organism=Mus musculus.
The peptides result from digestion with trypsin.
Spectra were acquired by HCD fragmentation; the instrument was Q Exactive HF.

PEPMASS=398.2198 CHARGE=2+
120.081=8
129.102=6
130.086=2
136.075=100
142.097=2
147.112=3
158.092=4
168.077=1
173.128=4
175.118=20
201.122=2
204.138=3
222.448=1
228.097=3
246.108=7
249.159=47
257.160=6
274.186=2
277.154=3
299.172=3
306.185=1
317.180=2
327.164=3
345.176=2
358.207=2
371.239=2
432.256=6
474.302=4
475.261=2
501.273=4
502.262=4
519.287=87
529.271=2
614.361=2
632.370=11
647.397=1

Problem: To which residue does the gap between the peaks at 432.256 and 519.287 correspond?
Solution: The observed gap, 87.031, agrees with the residue mass of serine (S), 87.032.

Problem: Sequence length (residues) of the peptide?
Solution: It has 7 residues.

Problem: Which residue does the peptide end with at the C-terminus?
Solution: R = arginine.

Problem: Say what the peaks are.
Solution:
- imm(Y), 136.075
- y(1)-NH3, 158.092
- internal IS-CO, 173.128
- y(1), 175.118
- internal IS, 201.122
- internal SGT-H2O, 228.097
- internal SGT, 246.108
- a(2), 249.159
- y(2)-NH3, 257.160
- y(2), 274.186
- b(2), 277.154
- internal SGTV, 345.176
- y(3)-NH3, 358.207
- y(4), 432.256
- y(5)-H2O, 501.273
- y(5)-NH3, 502.262
- y(5), 519.287
- y(6)-H2O, 614.361
- y(6), 632.370

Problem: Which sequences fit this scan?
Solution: YISGTVR, 0.99

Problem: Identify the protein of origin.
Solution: Brefeldin A-inhibited guanine nucleotide-exchange protein 1 (Arfgef1, G3X9K3), residues 1065 to 1071.